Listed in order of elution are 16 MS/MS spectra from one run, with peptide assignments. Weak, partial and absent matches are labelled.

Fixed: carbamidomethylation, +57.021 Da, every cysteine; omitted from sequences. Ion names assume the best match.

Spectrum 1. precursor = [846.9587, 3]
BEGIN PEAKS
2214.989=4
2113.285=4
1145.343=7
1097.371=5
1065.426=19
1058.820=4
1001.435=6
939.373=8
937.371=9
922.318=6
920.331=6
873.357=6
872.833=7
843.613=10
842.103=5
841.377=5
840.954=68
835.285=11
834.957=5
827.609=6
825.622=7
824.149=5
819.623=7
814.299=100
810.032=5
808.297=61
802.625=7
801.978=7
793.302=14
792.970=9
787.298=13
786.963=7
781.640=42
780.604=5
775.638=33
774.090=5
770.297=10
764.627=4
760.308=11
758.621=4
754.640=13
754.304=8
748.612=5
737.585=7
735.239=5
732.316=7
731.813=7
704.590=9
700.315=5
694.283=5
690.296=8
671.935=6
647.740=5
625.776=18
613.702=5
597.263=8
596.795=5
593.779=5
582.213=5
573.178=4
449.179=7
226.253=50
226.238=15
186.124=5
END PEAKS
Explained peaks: 694.283 is y5, 937.371 is y7, 1065.426 is y8, 597.263 is y9(2+), 625.776 is y10(2+), 690.296 is y11(2+), 582.213 is b5, 920.331 is y7-NH3, 1001.435 is y8-CH4SO, 593.779 is y10-CH4SO(2+), 731.813 is y12-H3PO4(2+), 872.833 is y14-H3PO4(2+), 449.179 is b4-H2O, 814.299 is precursor-H3PO4(3+), 825.622 is precursor-CH4SO(3+), 840.954 is precursor-H2O(3+), 732.316 is y12-H3PO4(2+)+i
Interpretation: EAEHDDS[+79.9663]DT[+79.9663]EGKQENNEM[+15.9949]ER (prob. 0.90)
Formula: C90H141N29O51P2S; Monoisotopic mass: 2537.8527 Da; Bonds covered: 7 of 19; Measured neutral mass: 2537.854 Da

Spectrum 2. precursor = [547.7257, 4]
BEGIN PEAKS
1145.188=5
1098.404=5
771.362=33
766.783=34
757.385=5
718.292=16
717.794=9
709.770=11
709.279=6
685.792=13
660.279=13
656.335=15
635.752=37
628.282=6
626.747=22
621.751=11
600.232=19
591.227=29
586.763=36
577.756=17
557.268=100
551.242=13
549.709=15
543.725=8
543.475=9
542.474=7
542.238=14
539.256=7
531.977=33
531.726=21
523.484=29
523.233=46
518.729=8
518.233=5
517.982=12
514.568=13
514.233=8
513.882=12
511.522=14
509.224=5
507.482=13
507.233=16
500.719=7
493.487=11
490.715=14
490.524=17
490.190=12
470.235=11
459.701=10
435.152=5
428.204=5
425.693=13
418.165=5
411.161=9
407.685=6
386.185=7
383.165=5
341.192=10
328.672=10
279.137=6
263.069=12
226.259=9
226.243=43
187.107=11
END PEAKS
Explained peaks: 341.192 is y3, 470.235 is y4, 557.268 is y5, 279.137 is y5(2+), 656.335 is y6, 328.672 is y6(2+), 771.362 is y7, 386.185 is y7(2+), 459.701 is y8(2+), 1098.404 is b9, 549.709 is b9(2+), 600.232 is b10(2+), 635.752 is b11(2+), 766.783 is b13(2+), 511.522 is b13(3+), 539.256 is y5-H2O, 407.685 is b7-H3PO4(2+), 500.719 is b9-H3PO4(2+), 551.242 is b10-H3PO4(2+), 591.227 is b10-H2O(2+), 586.763 is b11-H3PO4(2+), 626.747 is b11-H2O(2+), 660.279 is b12-H3PO4(2+), 717.794 is b13-H3PO4(2+), 523.233 is precursor-H3PO4(4+), 531.726 is precursor-CH4SO(4+), 543.475 is precursor-NH3(4+), 187.107 is int. VS, 263.069 is int. M[+15.9949]D, 411.161 is int. SEGH, 435.152 is int. TAM[+15.9949]D, 523.484 is precursor-H3PO4(4+)+i, 531.977 is precursor-CH4SO(4+)+i, 543.725 is precursor-NH3(4+)+i, 718.292 is b13-H3PO4(2+)+i
Interpretation: SKREES[+79.9663]DGETAM[+15.9949]DVSEGHK (prob. 0.65) / S[+79.9663]KREESDGETAM[+15.9949]DVSEGHK (prob. 0.35)
Measured neutral mass: 2186.874 Da

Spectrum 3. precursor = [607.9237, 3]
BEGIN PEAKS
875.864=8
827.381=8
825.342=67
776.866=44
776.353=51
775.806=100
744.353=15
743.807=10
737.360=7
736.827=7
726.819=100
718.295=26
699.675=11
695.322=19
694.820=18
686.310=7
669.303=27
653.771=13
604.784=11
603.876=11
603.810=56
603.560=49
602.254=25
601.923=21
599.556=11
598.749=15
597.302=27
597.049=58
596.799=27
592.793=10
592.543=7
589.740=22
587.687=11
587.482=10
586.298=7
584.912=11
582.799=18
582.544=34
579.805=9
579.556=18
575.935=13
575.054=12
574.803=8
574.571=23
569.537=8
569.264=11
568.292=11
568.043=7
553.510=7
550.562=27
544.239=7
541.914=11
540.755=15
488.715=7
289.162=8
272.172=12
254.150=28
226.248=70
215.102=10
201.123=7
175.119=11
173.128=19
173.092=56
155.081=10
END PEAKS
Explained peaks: 175.119 is y1, 272.172 is y2, 488.715 is y7(2+), 589.740 is y9(2+), 653.771 is y10(2+), 718.295 is y11(2+), 825.342 is y13(2+), 550.562 is y13(3+), 875.864 is y14(2+), 173.092 is b2, 775.806 is b13(2+), 540.755 is y9-H3PO4(2+), 604.784 is y10-H3PO4(2+), 669.303 is y11-H3PO4(2+), 776.353 is y13-H3PO4(2+), 155.081 is b2-H2O, 254.150 is b3-H2O, 726.819 is b13-H3PO4(2+), 601.923 is precursor-H2O(3+), 602.254 is precursor-NH3(3+), 173.128 is int. TV-CO, 201.123 is int. TV, 215.102 is int. VD
Interpretation: ATVDEQSDRPS[+79.9663]M[+15.9949]HPR (prob. 0.80) / ATVDEQS[+79.9663]DRPSM[+15.9949]HPR (prob. 0.20)
Measured neutral mass: 1820.749 Da

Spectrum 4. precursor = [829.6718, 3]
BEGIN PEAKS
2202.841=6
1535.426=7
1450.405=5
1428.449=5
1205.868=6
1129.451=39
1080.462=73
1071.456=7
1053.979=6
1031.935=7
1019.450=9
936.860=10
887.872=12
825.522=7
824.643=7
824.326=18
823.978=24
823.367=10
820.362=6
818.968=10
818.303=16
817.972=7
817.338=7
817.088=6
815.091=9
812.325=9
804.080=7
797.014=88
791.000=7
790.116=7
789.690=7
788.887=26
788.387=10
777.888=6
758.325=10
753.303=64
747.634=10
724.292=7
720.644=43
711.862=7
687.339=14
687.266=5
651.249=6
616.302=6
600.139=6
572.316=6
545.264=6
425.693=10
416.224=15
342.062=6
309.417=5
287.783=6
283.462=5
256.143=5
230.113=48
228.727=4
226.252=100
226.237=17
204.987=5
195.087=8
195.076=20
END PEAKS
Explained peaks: 416.224 is y4, 545.264 is y5, 616.302 is y6, 687.339 is y7, 788.387 is y8, 1019.450 is y10, 936.860 is y17(2+), 1129.451 is y20(2+), 753.303 is y20(3+), 230.113 is b2, 887.872 is y17-H3PO4(2+), 1031.935 is y19-H3PO4(2+), 1080.462 is y20-H3PO4(2+), 797.014 is precursor-H3PO4(3+)
Interpretation: TQPCKS[+79.9663]NRGDEDCATAAEGPSR (prob. 0.90)
Formula: C92H152N33O42PS2; Monoisotopic mass: 2485.9952 Da; Bonds covered: 8 of 21; Measured neutral mass: 2485.994 Da

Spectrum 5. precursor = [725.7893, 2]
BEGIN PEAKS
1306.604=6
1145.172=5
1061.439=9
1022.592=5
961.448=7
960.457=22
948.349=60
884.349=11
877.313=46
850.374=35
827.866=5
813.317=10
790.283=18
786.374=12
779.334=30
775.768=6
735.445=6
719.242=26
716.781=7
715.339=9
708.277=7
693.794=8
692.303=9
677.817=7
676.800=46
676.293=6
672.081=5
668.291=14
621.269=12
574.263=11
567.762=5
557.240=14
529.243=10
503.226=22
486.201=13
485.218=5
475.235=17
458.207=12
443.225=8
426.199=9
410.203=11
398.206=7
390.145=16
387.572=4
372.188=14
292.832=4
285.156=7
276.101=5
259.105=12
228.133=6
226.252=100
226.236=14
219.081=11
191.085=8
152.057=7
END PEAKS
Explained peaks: 719.242 is y6, 790.283 is y7, 877.313 is y8, 948.349 is y9, 1061.439 is y10, 219.081 is b2, 276.101 is b3, 390.145 is b4, 503.226 is b5, 574.263 is b6, 621.269 is y6-H3PO4, 692.303 is y7-H3PO4, 779.334 is y8-H3PO4, 813.317 is y8-CH4SO, 850.374 is y9-H3PO4, 884.349 is y9-CH4SO, 567.762 is y12-H3PO4(2+), 485.218 is b5-H2O, 486.201 is b5-NH3, 557.240 is b6-NH3, 191.085 is a2, 475.235 is a5, 676.800 is precursor-H3PO4(2+), 693.794 is precursor-CH4SO(2+), 716.781 is precursor-H2O(2+), 228.133 is int. NL, 259.105 is int. SGN, 285.156 is int. GNL, 372.188 is int. SGNL
Interpretation: MSGNLASAGSNS[+79.9663]M[+15.9949]K (prob. 0.70) / MSGNLASAGS[+79.9663]NSM[+15.9949]K (prob. 0.25)
Measured neutral mass: 1449.564 Da

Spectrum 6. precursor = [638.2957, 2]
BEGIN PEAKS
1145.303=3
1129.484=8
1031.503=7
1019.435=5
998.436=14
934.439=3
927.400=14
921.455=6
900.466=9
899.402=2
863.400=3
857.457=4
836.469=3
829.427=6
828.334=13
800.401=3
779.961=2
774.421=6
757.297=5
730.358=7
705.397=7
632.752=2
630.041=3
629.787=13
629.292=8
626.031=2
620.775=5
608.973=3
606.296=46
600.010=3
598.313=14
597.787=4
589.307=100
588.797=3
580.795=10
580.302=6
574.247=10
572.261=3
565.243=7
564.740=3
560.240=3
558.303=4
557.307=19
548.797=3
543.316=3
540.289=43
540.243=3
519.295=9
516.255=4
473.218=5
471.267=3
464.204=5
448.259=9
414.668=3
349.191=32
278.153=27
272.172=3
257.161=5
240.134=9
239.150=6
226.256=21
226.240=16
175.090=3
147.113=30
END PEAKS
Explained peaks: 147.113 is y1, 278.153 is y2, 349.191 is y3, 448.259 is y4, 519.295 is y5, 705.397 is y7, 1019.435 is y9, 574.247 is y10(2+), 257.161 is b2, 757.297 is b6, 828.334 is b7, 414.668 is b7(2+), 927.400 is b8, 464.204 is b8(2+), 998.436 is b9, 1129.484 is b10, 565.243 is b10(2+), 774.421 is y8-H3PO4, 921.455 is y9-H3PO4, 239.150 is b2-H2O, 240.134 is b2-NH3, 473.218 is b4-H3PO4, 730.358 is b7-H3PO4, 829.427 is b8-H3PO4, 863.400 is b8-CH4SO, 900.466 is b9-H3PO4, 934.439 is b9-CH4SO, 1031.503 is b10-H3PO4, 516.255 is b10-H3PO4(2+), 899.402 is a8, 589.307 is precursor-H3PO4(2+), 606.296 is precursor-CH4SO(2+), 629.292 is precursor-H2O(2+), 629.787 is precursor-NH3(2+)
Interpretation: KQM[+15.9949]S[+79.9663]SVAVAMK (prob. 0.95)
Formula: C49H91N14O19PS2; Monoisotopic mass: 1274.5764 Da; Bonds covered: 8 of 10; Measured neutral mass: 1274.577 Da

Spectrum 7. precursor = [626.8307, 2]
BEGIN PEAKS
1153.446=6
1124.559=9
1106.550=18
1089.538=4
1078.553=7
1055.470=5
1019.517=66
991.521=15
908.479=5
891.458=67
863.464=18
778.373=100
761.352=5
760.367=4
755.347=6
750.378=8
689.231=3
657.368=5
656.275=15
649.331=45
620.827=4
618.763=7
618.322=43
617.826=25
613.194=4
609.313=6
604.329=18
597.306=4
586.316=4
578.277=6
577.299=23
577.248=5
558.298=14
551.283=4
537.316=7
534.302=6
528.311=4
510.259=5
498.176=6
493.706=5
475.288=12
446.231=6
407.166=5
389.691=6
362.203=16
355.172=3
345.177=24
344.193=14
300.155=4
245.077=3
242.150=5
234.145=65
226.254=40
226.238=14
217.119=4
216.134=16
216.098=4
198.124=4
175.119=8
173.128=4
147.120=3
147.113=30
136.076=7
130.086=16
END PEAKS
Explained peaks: 147.113 is y1, 234.145 is y2, 362.203 is y3, 475.288 is y4, 604.329 is y5, 534.302 is b4, 649.331 is b5, 778.373 is b6, 389.691 is b6(2+), 891.458 is b7, 446.231 is b7(2+), 1019.517 is b8, 510.259 is b8(2+), 1106.550 is b9, 130.086 is y1-NH3, 216.134 is y2-H2O, 217.119 is y2-NH3, 344.193 is y3-H2O, 345.177 is y3-NH3, 586.316 is y5-H2O, 760.367 is b6-H2O, 761.352 is b6-NH3, 750.378 is a6, 863.464 is a7, 991.521 is a8, 1078.553 is a9, 617.826 is precursor-H2O(2+), 618.322 is precursor-NH3(2+), 216.098 is int. QS, 242.150 is int. IQ, 245.077 is int. DE, 136.076 is Imm-Y
Interpretation: RLTYDEIQSK (prob. 0.99)
Formula: C54H89N15O19; Monoisotopic mass: 1251.6459 Da; Bonds covered: 6 of 9; Measured neutral mass: 1251.647 Da

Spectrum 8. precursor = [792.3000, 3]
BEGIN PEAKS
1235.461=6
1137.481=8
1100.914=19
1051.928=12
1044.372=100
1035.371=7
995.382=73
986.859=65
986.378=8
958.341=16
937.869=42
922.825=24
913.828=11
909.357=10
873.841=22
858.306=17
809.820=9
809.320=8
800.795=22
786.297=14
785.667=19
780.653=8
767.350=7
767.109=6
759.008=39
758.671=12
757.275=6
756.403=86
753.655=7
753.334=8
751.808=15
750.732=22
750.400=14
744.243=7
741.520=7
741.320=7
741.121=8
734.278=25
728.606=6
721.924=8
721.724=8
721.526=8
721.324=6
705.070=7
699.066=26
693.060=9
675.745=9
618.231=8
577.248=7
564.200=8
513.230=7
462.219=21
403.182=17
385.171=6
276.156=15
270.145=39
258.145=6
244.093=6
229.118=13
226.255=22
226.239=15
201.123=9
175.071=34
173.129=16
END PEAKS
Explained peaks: 276.156 is y2, 462.219 is y4, 577.248 is y5, 744.243 is y6, 1235.461 is y10, 618.231 is y10(2+), 675.745 is y11(2+), 757.275 is y12(2+), 800.795 is y13(2+), 858.306 is y14(2+), 922.825 is y15(2+), 958.341 is y16(2+), 986.859 is y17(2+), 1044.372 is y18(2+), 1100.914 is y19(2+), 734.278 is y19(3+), 175.071 is b2, 403.182 is b4, 258.145 is y2-H2O, 1137.481 is y10-H3PO4, 751.808 is y13-H3PO4(2+), 809.320 is y14-H3PO4(2+), 873.841 is y15-H3PO4(2+), 913.828 is y15-H2O(2+), 909.357 is y16-H3PO4(2+), 937.869 is y17-H3PO4(2+), 995.382 is y18-H3PO4(2+), 1035.371 is y18-H2O(2+), 1051.928 is y19-H3PO4(2+), 270.145 is b3-H2O, 385.171 is b4-H2O, 513.230 is b6-H2O, 786.297 is precursor-H2O(3+), 173.129 is int. SI-CO, 201.123 is int. SI, 229.118 is int. ID, 244.093 is int. DGA, 809.820 is y14-H3PO4(2+)+i
Interpretation: SSIDGAEDSYDGRYDS[+79.9663]DGEEK (prob. 0.99)
Formula: C92H136N25O47P; Monoisotopic mass: 2373.8758 Da; Bonds covered: 14 of 20; Measured neutral mass: 2373.878 Da

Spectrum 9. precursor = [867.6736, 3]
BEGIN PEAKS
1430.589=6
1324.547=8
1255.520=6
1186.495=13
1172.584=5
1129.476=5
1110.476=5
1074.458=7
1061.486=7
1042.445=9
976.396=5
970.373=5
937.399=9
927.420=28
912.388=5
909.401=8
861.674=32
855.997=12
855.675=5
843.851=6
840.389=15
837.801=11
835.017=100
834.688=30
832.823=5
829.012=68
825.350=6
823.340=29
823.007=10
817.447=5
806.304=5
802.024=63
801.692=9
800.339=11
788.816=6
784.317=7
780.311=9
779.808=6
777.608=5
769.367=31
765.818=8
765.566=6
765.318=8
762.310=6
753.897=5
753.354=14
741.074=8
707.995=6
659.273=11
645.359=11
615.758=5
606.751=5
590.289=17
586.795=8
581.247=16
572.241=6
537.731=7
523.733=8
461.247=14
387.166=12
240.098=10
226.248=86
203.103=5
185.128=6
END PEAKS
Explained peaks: 461.247 is y4, 590.289 is y5, 753.354 is y6, 840.389 is y7, 927.420 is y8, 1042.445 is y9, 1129.476 is y10, 1186.495 is y11, 832.823 is y15(2+), 240.098 is b2, 387.166 is b3, 800.339 is b6, 937.399 is b7, 1074.458 is b8, 537.731 is b8(2+), 581.247 is b9(2+), 837.801 is b14(2+), 909.401 is y8-H2O, 1255.520 is y12-H2O, 572.241 is b9-H2O(2+), 615.758 is b10-H3PO4(2+), 659.273 is b11-H3PO4(2+), 788.816 is b14-H3PO4(2+), 835.017 is precursor-H3PO4(3+), 861.674 is precursor-H2O(3+)
Interpretation: [-17.0265]-QQFFEHHHSS[+79.9663]SGSDSSYEGQTR (prob. 0.40) / [-17.0265]-QQFFEHHHS[+79.9663]SSGSDSSYEGQTR (prob. 0.35) / [-17.0265]-QQFFEHHHSSS[+79.9663]GSDSSYEGQTR (prob. 0.20)
Measured neutral mass: 2599.999 Da

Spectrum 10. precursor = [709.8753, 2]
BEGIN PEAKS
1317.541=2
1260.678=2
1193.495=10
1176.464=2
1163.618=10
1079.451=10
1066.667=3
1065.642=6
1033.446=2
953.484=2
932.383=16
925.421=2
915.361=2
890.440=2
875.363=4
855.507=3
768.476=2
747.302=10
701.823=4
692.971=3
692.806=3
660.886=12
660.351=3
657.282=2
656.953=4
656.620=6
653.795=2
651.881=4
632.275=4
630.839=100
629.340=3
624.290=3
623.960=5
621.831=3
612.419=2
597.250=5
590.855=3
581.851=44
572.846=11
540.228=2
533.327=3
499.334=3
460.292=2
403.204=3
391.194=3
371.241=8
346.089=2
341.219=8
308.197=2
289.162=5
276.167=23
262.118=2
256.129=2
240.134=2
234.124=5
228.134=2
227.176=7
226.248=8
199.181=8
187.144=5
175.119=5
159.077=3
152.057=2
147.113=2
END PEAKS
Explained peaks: 175.119 is y1, 371.241 is y3, 499.334 is y4, 612.419 is y5, 953.484 is y8, 1163.618 is y10, 1260.678 is y11, 630.839 is y11(2+), 159.077 is b2, 256.129 is b3, 768.476 is y7-H3PO4, 855.507 is y8-H3PO4, 1065.642 is y10-H3PO4, 533.327 is y10-H3PO4(2+), 581.851 is y11-H3PO4(2+), 621.831 is y11-H2O(2+), 228.134 is a3, 660.886 is precursor-H3PO4(2+), 308.197 is int. PPL
Interpretation: SAPPLSSS[+79.9663]IKPVR (prob. 0.45) / SAPPLSS[+79.9663]SIKPVR (prob. 0.30) / SAPPLS[+79.9663]SSIKPVR (prob. 0.25)
Measured neutral mass: 1417.736 Da

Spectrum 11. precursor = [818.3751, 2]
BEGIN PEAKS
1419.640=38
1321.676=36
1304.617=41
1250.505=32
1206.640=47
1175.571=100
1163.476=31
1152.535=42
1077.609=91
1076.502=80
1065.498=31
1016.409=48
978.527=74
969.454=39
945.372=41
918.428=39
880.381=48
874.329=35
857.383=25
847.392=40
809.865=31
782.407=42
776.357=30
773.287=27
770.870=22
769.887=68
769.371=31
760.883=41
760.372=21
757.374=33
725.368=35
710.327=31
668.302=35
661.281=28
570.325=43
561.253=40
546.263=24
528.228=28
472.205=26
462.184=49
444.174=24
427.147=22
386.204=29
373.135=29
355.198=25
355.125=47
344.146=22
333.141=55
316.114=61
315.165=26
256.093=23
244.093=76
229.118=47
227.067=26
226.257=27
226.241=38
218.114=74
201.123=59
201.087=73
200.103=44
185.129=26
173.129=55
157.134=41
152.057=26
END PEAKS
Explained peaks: 857.383 is y7, 769.371 is precursor-H3PO4(2+), 809.865 is precursor-NH3(2+)
Interpretation: [-17.0265]-QHQSLTTPSSPVY[+79.9663]K (prob. 0.55) / DLDSQFSSLS[+79.9663]LNTK with an M+1 precursor (prob. 0.10)
Measured neutral mass: 1634.736 Da

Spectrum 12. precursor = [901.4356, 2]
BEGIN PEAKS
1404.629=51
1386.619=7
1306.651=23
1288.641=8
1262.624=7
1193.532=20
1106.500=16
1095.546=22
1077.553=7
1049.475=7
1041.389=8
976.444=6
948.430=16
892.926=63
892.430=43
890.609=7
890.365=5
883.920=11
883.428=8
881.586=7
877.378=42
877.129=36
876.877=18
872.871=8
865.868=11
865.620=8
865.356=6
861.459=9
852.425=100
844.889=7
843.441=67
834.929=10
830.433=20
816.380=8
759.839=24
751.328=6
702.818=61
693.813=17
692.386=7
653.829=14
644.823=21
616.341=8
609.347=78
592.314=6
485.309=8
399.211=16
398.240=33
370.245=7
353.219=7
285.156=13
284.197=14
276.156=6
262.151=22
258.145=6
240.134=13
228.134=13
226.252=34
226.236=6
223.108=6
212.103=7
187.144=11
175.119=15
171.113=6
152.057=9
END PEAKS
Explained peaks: 175.119 is y1, 262.151 is y2, 399.211 is y3, 948.430 is y8, 1049.475 is y9, 1106.500 is y10, 1404.629 is y13, 702.818 is y13(2+), 759.839 is y14(2+), 816.380 is y15(2+), 844.889 is y16(2+), 171.113 is b2, 284.197 is b3, 398.240 is b4, 1193.532 is b12, 692.386 is y6-H3PO4, 1306.651 is y13-H3PO4, 653.829 is y13-H3PO4(2+), 693.813 is y13-H2O(2+), 751.328 is y14-NH3(2+), 592.314 is b6-NH3, 1095.546 is b12-H3PO4, 370.245 is a4, 892.430 is precursor-H2O(2+), 892.926 is precursor-NH3(2+), 212.103 is int. NP, 228.134 is int. LN, 285.156 is int. GLN
Interpretation: LGLNPNSGTGTT[+79.9663]PLHSR (prob. 0.98)
Formula: C72H121N24O28P; Monoisotopic mass: 1800.8520 Da; Bonds covered: 11 of 16; Measured neutral mass: 1800.857 Da

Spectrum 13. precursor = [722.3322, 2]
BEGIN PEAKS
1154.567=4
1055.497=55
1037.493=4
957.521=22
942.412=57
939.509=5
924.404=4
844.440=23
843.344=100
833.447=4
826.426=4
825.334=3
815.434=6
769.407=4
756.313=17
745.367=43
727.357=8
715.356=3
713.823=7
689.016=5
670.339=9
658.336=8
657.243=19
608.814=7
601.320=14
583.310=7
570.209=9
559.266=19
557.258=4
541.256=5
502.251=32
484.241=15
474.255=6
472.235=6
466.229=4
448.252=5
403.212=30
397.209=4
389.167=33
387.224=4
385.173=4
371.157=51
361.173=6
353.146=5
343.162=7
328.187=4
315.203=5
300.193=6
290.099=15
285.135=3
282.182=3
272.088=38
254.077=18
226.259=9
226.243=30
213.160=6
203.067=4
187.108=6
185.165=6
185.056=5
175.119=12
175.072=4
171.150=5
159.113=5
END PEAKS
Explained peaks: 175.119 is y1, 403.212 is y3, 570.209 is y4, 657.243 is y5, 756.313 is y6, 843.344 is y7, 942.412 is y8, 1055.497 is y9, 1154.567 is y10, 203.067 is b2, 290.099 is b3, 389.167 is b4, 502.251 is b5, 601.320 is b6, 472.235 is y4-H3PO4, 559.266 is y5-H3PO4, 658.336 is y6-H3PO4, 745.367 is y7-H3PO4, 825.334 is y7-H2O, 844.440 is y8-H3PO4, 924.404 is y8-H2O, 957.521 is y9-H3PO4, 1037.493 is y9-H2O, 185.056 is b2-H2O, 272.088 is b3-H2O, 371.157 is b4-H2O, 484.241 is b5-H2O, 583.310 is b6-H2O, 670.339 is b7-H2O, 769.407 is b8-H2O, 175.072 is a2, 361.173 is a4, 474.255 is a5, 713.823 is precursor-NH3(2+), 159.113 is int. SV-CO, 185.165 is int. VL-CO, 187.108 is int. SV, 213.160 is int. VL, 282.182 is int. SVL-H2O, 300.193 is int. SVL, 387.224 is int. SSVL
Interpretation: DSSVLVSVSS[+79.9663]PMR (prob. 0.99)
Formula: C56H99N16O24PS; Monoisotopic mass: 1442.6476 Da; Bonds covered: 10 of 12; Measured neutral mass: 1442.650 Da

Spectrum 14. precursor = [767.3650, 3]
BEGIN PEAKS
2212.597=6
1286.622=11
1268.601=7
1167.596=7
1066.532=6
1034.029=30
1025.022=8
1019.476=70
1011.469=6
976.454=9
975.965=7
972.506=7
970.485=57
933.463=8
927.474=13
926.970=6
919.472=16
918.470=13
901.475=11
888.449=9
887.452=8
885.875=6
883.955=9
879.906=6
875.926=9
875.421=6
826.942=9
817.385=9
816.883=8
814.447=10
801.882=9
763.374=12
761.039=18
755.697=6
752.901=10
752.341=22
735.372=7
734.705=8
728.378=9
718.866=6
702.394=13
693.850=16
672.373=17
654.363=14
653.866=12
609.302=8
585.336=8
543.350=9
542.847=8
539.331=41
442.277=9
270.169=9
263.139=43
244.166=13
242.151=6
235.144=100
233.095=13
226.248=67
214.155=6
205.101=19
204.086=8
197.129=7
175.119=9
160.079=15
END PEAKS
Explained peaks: 244.166 is y2, 752.341 is y6, 693.850 is y12(2+), 801.882 is y14(2+), 875.421 is y15(2+), 975.965 is y17(2+), 1019.476 is y18(2+), 263.139 is b2, 654.363 is y6-H3PO4, 752.901 is y14-H3PO4(2+), 926.970 is y17-H3PO4(2+), 970.485 is y18-H3PO4(2+), 235.144 is a2, 734.705 is precursor-H3PO4(3+), 875.926 is y15(2+)+i, 927.474 is y17-H3PO4(2+)+i
Interpretation: YVSSNFSEPGRNPLPPFS[+79.9663]PK (prob. 0.85)
Formula: C102H151N26O33P; Monoisotopic mass: 2299.0674 Da; Bonds covered: 7 of 19; Measured neutral mass: 2299.073 Da
Likely co-fragmented peptide: MTPTKPM[+15.9949]VVETFSEYPPLGR [z=3] - 175.119 is y1, 233.095 is b2, 442.277 is y4, 539.331 is y5, 702.394 is y6, 918.470 is y8

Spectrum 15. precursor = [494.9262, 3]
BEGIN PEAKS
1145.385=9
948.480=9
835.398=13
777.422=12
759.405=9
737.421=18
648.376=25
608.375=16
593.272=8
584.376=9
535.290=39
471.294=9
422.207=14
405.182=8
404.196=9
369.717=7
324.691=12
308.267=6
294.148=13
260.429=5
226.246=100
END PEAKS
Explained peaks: 294.148 is y2, 422.207 is y3, 535.290 is y4, 648.376 is y5, 324.691 is y5(2+), 777.422 is y6, 593.272 is b5, 835.398 is b7, 948.480 is b8, 404.196 is y3-H2O, 405.182 is y3-NH3, 471.294 is y4-CH4SO, 584.376 is y5-CH4SO, 759.405 is y6-H2O, 608.375 is b6-H3PO4, 737.421 is b7-H3PO4
Interpretation: KS[+79.9663]PSLLELIQM[+15.9949]K (prob. 0.85) / KSPS[+79.9663]LLELIQM[+15.9949]K (prob. 0.15)
Formula: C62H112N15O22PS; Monoisotopic mass: 1481.7565 Da; Bonds covered: 6 of 11; Measured neutral mass: 1481.757 Da

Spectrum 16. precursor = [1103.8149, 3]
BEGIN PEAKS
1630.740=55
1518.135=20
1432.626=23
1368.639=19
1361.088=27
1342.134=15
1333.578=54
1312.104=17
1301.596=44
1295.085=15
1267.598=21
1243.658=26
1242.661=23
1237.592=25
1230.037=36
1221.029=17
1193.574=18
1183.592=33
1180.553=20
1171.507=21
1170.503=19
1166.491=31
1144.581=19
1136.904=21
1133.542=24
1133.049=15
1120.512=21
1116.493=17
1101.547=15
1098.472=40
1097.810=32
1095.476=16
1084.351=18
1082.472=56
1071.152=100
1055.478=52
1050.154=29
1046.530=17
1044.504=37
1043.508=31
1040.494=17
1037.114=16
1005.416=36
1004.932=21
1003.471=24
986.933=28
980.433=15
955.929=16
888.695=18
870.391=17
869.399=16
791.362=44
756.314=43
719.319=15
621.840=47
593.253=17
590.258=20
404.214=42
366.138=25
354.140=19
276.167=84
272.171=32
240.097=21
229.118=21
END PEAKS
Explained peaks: 276.167 is y2, 593.253 is y5, 756.314 is y6, 869.399 is y7, 1055.478 is y8, 1170.503 is y9, 1333.578 is y10, 1432.626 is y11, 1630.740 is y13, 1004.932 is y16(2+), 590.258 is b6, 1301.596 is b12, 1221.029 is b21(2+), 955.929 is y16-H3PO4(2+), 1116.493 is y19-H3PO4(2+), 1180.553 is y20-H3PO4(2+), 719.319 is b7-H2O, 1237.592 is b12-CH4SO, 791.362 is b15-H3PO4(2+), 1071.152 is precursor-H3PO4(3+), 1082.472 is precursor-CH4SO(3+), 1097.810 is precursor-H2O(3+), 1171.507 is y9+i
Interpretation: GM[+15.9949]GTNLFDKPSHPNS[+79.9663]PTVYDWLYSDDTR (prob. 0.90)
Formula: C142H206N37O51PS; Monoisotopic mass: 3308.4122 Da; Bonds covered: 11 of 27; Measured neutral mass: 3308.423 Da

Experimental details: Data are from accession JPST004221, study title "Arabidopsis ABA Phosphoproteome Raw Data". Derived from Arabidopsis thaliana. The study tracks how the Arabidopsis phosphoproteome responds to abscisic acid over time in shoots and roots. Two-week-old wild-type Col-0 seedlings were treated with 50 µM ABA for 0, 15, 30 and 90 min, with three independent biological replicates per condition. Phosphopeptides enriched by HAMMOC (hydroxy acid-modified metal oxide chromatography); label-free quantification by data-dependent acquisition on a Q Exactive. Recorded for this sample: strain: Col-0; genotype: wild type; material: shoot; treatment: abscisic acid (ABA); dose: 50 µM; time: 90 min; extract: phosphopeptide enrichment (HAMMOC). Digestion protease: trypsin. Measured on Q Exactive (HCD).